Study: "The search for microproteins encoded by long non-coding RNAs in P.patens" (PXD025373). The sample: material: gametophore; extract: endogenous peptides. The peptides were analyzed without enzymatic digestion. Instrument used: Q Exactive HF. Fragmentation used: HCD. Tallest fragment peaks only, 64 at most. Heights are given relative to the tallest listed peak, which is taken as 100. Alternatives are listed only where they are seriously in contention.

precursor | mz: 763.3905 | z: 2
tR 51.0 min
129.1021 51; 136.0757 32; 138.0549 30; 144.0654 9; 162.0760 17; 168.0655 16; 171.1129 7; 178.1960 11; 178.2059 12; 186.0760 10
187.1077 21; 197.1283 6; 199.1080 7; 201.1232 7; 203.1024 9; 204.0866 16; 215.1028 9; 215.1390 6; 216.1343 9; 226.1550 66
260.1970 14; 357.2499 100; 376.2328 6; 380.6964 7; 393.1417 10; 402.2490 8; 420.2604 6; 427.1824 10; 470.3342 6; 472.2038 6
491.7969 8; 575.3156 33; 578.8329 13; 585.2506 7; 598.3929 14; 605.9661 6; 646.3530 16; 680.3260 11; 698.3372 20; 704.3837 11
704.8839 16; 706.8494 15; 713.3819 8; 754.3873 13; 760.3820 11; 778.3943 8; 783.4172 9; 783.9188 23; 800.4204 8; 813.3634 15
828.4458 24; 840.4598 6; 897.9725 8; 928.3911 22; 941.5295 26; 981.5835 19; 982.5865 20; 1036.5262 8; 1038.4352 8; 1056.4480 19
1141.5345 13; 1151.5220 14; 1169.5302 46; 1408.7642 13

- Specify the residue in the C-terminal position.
  It is leucine or isoleucine (L/I).

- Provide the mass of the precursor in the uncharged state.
  1524.766 Da, where the mass equals 2 times (m/z − 1.00728).

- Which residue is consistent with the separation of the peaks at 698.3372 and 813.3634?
  Delta = 115.0262; match: aspartate (D) (residue mass 115.0269).

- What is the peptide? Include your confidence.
  * (pyro)-QEESKIDDGALPKL	0.99

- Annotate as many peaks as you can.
  y2 (260.1970) | y3 (357.2499) | y4 (470.3342) | y6 (598.3929) | y8 (828.4458) | y9 (941.5295) | y11^2 (578.8329) | b5 (585.2506) | b6 (698.3372) | b7 (813.3634) | b8 (928.3911) | b10 (1056.4480) | b11 (1169.5302) | b6-H2O (680.3260) | b10-H2O (1038.4352) | b11-H2O (1151.5220) | a11 (1141.5345) | parent-H2O^2 (754.3873)

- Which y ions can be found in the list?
  y2, y3, y4, y6, y8, y9 and y11.